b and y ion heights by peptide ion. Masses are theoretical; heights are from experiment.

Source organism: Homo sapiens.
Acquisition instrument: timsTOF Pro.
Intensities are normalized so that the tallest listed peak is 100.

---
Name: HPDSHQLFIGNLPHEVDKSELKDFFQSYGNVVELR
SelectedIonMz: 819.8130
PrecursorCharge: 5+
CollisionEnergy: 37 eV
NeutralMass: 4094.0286
productMz: [235.119, 288.203, 308.195, 350.146, 351.651, 393.727, 408.193, 417.246, 437.178, 481.728, 516.314, 538.270, 566.780, 574.237, 615.382, 623.802, 680.344, 702.295, 729.425, 729.872, 786.447, 787.386, 797.400, 815.379, 861.921, 911.455, 949.510, 962.448, 972.497, 1036.542, 1075.532, 1132.553, 1137.574, 1164.601, 1251.629, 1311.669, 1320.159, 1368.685, 1573.765]
i: [49, 54, 46, 35, 77, 48, 75, 35, 54, 62, 54, 42, 37, 55, 11, 100, 41, 25, 38, 38, 74, 20, 56, 28, 60, 35, 18, 33, 56, 63, 10, 22, 31, 25, 24, 31, 39, 33, 41]
ion: ["b2", "y2", "y5²⁺", "b3", "b6²⁺", "y7²⁺", "b7²⁺", "y3", "b4", "b8²⁺", "y4", "b9²⁺", "b10²⁺", "b5", "y5", "b11²⁺", "b12²⁺", "b6", "y6", "y12²⁺", "y7", "y13²⁺", "b14²⁺", "b7", "b15²⁺", "b16²⁺", "y8", "b8", "y16²⁺", "y9", "b9", "b10", "y19²⁺", "y10", "y21²⁺", "y11", "y22²⁺", "y23²⁺", "y13"]

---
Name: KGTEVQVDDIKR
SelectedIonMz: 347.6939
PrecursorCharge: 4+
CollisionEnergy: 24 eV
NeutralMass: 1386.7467
productMz: [266.166, 287.171, 303.214, 416.214, 416.298, 429.222, 515.282, 531.325, 630.333, 646.352, 745.420, 873.479]
i: [81, 65, 46, 49, 100, 71, 20, 44, 18, 79, 26, 25]
ion: ["y4²⁺", "b3", "y2", "b4", "y3", "b8²⁺", "b5", "y4", "y11²⁺", "y5", "y6", "y7"]

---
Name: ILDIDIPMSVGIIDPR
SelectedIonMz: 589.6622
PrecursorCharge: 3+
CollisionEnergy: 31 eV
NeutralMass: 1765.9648
productMz: [342.202, 500.283, 570.313, 683.397, 780.450]
i: [69, 56, 65, 72, 100]
ion: ["b3", "y4", "b5", "b6", "b7"]

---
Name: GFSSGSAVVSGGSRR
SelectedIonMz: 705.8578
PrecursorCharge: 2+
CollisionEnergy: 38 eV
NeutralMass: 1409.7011
productMz: [475.274, 619.327, 693.320, 718.395, 817.464, 888.501, 975.533, 1032.554]
i: [63, 29, 88, 97, 100, 77, 69, 51]
ion: ["y4", "y6", "b8", "y7", "y8", "y9", "y10", "y11"]

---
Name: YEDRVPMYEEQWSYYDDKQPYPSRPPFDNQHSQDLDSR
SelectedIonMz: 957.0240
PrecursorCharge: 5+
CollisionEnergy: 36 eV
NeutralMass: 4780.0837
productMz: [262.151, 564.241, 600.274, 656.779, 663.310, 720.809, 733.348, 813.848, 820.380, 857.364, 891.403, 957.438, 998.467, 1054.466, 1085.497, 1128.525, 1192.554, 1312.551, 1440.610]
i: [58, 87, 16, 50, 16, 75, 38, 46, 66, 64, 21, 100, 74, 87, 19, 50, 69, 31, 45]
ion: ["y2", "b4", "y10²⁺", "b10²⁺", "b5", "b11²⁺", "y6", "b12²⁺", "y7", "b13²⁺", "b7", "y8", "y17²⁺", "b8", "y9", "y19²⁺", "y20²⁺", "b10", "b11"]